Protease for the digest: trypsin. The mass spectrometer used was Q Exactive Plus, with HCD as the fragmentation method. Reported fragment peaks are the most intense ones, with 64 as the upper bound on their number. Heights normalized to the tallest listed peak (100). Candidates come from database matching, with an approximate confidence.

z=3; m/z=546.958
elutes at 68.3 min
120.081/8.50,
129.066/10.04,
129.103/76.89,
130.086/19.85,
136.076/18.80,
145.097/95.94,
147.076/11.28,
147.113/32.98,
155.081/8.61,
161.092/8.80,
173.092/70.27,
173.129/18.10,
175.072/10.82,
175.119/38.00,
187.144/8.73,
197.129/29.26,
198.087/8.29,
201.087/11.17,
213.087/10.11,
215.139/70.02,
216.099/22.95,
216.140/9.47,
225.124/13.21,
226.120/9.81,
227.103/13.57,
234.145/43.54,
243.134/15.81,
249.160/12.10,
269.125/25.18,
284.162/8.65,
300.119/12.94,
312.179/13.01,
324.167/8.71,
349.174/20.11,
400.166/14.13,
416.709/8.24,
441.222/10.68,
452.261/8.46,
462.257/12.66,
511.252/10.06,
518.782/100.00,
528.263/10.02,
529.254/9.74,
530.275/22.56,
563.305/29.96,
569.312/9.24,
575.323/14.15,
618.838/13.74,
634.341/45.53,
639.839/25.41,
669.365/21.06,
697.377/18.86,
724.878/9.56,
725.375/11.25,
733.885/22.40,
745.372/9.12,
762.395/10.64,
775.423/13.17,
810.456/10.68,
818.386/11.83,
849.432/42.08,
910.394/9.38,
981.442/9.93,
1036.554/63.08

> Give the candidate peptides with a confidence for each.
{"TAETSLPEIQKEHR": "99%"}

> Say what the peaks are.
mz,ion
145.10,a2
155.08,b2-H2O
173.09,b2
175.12,y1
312.18,y2
441.22,y3
518.78,y8++
569.31,y4
575.32,y9++
618.84,y10++
669.37,y11++
697.38,y5
724.88,y12-H2O++
725.38,y12-NH3++
733.89,y12++
810.46,y6
1036.55,y8
Probable co-eluting peptide: ELSQATIDSK/2 at m/z 546.29, with y1 147.11, y2 234.15, b2 243.13, y3 349.17, y4 462.26, y5 563.31, y6 634.34, y8 849.43